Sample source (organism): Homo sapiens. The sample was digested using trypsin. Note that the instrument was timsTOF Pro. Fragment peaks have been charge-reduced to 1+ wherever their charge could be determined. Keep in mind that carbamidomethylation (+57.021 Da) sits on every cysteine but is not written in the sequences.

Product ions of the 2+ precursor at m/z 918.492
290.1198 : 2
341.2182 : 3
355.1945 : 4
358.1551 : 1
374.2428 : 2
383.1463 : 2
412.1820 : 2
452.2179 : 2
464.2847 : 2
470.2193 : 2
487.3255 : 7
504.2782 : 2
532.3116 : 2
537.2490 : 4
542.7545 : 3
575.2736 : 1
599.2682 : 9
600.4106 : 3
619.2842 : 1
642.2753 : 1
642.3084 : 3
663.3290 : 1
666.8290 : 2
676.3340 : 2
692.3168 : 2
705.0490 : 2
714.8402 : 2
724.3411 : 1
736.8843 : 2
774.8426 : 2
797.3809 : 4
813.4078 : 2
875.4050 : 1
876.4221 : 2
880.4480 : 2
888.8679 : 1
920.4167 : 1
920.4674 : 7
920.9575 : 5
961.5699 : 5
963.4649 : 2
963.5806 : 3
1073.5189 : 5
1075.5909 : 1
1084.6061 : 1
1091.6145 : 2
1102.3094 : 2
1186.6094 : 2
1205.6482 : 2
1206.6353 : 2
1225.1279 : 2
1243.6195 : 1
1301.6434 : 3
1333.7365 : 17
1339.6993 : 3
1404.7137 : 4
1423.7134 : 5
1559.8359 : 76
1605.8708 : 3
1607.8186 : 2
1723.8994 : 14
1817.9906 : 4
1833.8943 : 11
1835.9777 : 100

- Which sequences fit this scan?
  LYPEKDEPTYILNIK, probability 0.99

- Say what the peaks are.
  341.2182 internal ILN; 374.2428 y3; 487.3255 y4; 599.2682 internal PEKDE; 600.4106 y5; 666.8290 b11-NH3++; 875.4050 b7; 961.5699 y8; 1073.5189 b9; 1205.6482 y10; 1333.7365 y11; 1559.8359 y13; 1835.9777 precursor

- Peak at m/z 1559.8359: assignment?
  Ion: y13. m/z: 1559.8359. Corresponds to the last 13 residues (PEKDEPTYILNIK), charge 1+.

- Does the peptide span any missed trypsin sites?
  The chain stayed uncut after K5, which makes 1.

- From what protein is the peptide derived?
  Apolipoprotein B-100 (APOB, P04114), residues 143 to 157.